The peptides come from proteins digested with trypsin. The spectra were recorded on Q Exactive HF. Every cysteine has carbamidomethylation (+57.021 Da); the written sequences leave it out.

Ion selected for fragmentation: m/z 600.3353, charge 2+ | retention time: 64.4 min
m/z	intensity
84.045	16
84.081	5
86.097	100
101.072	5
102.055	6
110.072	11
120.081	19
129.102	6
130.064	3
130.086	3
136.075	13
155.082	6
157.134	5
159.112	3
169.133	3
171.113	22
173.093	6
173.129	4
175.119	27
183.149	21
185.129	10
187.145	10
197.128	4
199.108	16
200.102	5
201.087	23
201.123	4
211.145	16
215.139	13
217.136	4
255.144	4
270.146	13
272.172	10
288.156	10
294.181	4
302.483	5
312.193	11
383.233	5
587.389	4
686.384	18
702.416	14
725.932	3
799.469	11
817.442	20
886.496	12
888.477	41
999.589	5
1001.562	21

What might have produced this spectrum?
TPLADDVLLSR (0.99)

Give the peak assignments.
86.097 [Imm-L/I], 888.477 [y8], 175.119 [y1], 171.113 [a2], 183.149 [PL-CO internal], 1001.562 [y9], 817.442 [y7], 199.108 [b2], 211.145 [PL internal], 702.416 [y6], 312.193 [b3], 185.129 [LA internal], 383.233 [b4], 157.134 [LA-CO internal], 173.129 [LS-CO internal], 587.389 [y5], 201.123 [LS internal], 294.181 [b3-H2O]
Probable second peptide in the scan: AELSISPDVIR [z=2] - 201.087 [b2], 686.384 [y6], 799.469 [y7], 886.496 [y8], 999.589 [y9]